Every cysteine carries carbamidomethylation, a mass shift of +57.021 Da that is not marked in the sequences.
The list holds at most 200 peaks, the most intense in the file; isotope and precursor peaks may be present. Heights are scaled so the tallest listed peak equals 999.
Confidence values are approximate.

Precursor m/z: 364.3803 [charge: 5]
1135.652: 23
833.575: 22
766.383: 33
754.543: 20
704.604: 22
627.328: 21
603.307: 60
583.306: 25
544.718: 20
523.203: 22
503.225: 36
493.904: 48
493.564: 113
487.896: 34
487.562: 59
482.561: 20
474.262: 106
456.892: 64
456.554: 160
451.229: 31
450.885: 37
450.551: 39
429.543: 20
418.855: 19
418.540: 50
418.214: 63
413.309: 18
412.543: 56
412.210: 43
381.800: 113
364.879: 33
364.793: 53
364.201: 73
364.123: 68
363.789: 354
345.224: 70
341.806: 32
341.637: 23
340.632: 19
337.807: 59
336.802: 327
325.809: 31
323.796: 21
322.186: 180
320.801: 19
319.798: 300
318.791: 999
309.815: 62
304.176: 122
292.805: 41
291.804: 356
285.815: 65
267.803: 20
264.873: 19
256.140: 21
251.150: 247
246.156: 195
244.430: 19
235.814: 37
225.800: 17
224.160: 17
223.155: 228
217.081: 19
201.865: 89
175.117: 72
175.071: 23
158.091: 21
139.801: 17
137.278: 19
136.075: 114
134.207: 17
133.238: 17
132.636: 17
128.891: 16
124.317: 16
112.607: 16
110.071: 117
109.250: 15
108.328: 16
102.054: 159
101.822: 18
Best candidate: HIAEDSDRKYEEVAR 99%
Explained intensity: 32%
Source protein: Tropomyosin beta chain (TPM2, P07951)
Residues: 153-167
Taxon: Homo sapiens
Peak annotations: 175.117 = y1+; 246.156 = y2+; 345.224 = y3+; 474.262 = y4+; 603.307 = y5+; 583.306 = y9++; 418.214 = y10+++; 456.554 = y11+++; 251.150 = b2+; 322.186 = b3+; 451.229 = b4+; 158.091 = y1-NH3+; 304.176 = b3-H2O+; 223.155 = a2+; 102.054 = imm E; 110.071 = imm H; 136.075 = imm Y; 224.160 = a2+ iso1; 456.892 = y11+++ iso1

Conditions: The origin of the sample is Homo sapiens. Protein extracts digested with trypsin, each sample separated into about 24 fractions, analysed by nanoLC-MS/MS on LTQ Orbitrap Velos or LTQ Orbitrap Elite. Digestion protease: trypsin. Ion dissociation was performed by HCD.